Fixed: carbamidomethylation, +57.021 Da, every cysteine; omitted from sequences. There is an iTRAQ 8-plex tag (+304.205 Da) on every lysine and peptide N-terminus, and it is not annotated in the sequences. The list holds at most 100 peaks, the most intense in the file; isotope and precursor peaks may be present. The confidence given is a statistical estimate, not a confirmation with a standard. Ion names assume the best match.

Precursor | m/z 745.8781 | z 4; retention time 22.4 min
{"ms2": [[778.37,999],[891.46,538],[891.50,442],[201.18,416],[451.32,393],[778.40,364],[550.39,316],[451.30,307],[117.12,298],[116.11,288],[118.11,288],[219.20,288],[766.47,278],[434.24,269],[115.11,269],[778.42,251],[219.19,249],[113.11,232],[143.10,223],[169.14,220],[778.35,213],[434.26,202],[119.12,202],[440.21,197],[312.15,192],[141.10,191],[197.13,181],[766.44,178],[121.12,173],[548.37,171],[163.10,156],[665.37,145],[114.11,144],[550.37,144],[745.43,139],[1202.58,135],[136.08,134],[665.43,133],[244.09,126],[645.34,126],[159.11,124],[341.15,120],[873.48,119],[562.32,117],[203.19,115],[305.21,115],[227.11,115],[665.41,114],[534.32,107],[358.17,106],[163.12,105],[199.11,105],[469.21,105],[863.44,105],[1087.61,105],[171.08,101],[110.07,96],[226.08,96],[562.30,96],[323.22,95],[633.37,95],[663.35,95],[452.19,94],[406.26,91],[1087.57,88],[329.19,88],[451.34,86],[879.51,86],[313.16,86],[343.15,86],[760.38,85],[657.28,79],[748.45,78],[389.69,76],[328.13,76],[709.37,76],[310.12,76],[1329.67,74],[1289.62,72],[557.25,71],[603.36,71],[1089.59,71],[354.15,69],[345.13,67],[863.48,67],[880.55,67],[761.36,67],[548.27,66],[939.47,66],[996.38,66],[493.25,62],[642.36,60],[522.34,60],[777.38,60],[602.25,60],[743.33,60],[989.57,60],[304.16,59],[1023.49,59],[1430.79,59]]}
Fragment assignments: [(113.11, "reporter"), (114.11, "reporter"), (115.11, "reporter"), (116.11, "reporter"), (117.12, "reporter"), (118.11, "reporter"), (119.12, "reporter"), (341.15, "int PEN"), (406.26, "a(1)"), (434.26, "b(1)"), (451.32, "y(1)"), (534.32, "a(2)"), (550.39, "y(2)"), (562.32, "b(2)"), (645.34, "b(3)-H2O"), (663.35, "b(3)"), (665.37, "y(9)-H2O²⁺"), (665.41, "y(3)"), (709.37, "y(10)-NH3²⁺"), (748.45, "y(4)-H2O"), (760.38, "b(4)-H2O"), (761.36, "b(4)-NH3"), (766.47, "y(4)"), (778.40, "b(4)"), (863.48, "a(5)"), (873.48, "b(5)-H2O"), (891.46, "b(5)"), (1087.61, "b(7)")]
Potential peptides:
- EQTDLPVDQSESPENQLTDVK - 99%
Calculated monoisotopic mass: 2979.5134 Da; Precursor mass error: -10.1 ppm; Matched intensity: 35%; Backbone bonds with an ion: 10 of 20; Precursor neutral mass: 2979.483 Da; Order not shown by the fragments: P6-V7, D8-L17

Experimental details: Sample species: Arachis hypogaea. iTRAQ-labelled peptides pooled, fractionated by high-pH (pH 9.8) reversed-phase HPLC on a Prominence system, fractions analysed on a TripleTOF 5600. Sample conditions: run type: fraction series; material: shell; extract: high-pH reversed-phase peptide fraction; itraq channels: mixed treatment conditions. The peptides come from proteins digested with trypsin. Mass spectrometer used: TripleTOF 5600.